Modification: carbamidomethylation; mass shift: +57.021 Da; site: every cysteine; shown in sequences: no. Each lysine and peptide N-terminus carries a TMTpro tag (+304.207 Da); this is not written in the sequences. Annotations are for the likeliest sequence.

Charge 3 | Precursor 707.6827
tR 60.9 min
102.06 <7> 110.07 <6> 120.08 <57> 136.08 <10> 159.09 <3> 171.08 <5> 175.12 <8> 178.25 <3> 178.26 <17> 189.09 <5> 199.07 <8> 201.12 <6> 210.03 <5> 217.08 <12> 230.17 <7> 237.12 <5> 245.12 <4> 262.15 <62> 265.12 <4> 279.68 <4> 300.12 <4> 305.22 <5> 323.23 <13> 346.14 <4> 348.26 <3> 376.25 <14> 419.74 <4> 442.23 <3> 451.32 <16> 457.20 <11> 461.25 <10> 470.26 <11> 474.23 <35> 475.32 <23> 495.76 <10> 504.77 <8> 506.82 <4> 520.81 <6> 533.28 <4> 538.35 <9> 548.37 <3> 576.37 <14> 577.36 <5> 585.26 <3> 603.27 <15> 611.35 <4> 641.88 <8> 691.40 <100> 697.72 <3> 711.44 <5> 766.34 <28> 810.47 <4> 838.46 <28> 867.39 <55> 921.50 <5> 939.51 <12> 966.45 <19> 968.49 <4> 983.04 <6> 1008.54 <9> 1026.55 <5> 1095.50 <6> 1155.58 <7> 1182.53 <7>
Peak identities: {"y1 +R": 175.12, "y2 +S": 262.15, "y4 +PD": 474.23, "y5 +E": 603.27, "y6 +Y": 766.34, "y7 +T": 867.39, "y8 +V": 966.45, "y9 +E": 1095.50, "y10 +S": 1182.53, "b1 +A": 376.25, "b2 +V": 475.32, "b3 +T": 576.37, "b4 +D": 691.40, "b5 +F": 838.46, "b6 +T": 939.51, "b7 +S": 1026.55, "b8 +E": 1155.58, "y2-NH3": 245.12, "y4-NH3": 457.20, "y5-H2O": 585.26, "b6-H2O": 921.50, "b7-H2O": 1008.54, "a1": 348.26, "a3": 548.37, "a5": 810.47, "internal TS-H2O": 171.08, "internal TS": 189.09, "internal TD-H2O": 199.07, "internal VT": 201.12, "internal TD": 217.08, "internal TY-CO": 237.12, "internal TY": 265.12, "internal PDS": 300.12, "E immonium": 102.06, "F immonium": 120.08, "Y immonium": 136.08, "intact tag": 305.22}
Proposed peptide: AVTDFTSEVTYEPDSR, near certain, 99%
Molecular formula: C86[13C]7H142N20[15N]2O34
Matched intensity: 77%
Bonds covered: 14 of 15
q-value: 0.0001
Observed mass: 2120.026 Da

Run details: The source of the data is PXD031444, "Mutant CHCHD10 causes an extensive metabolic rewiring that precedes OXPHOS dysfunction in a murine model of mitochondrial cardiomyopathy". Material from Mus musculus was analysed. Recorded for this sample: material: heart. Digested with trypsin. The instrument in this experiment was Orbitrap Fusion Lumos; ions were fragmented by HCD.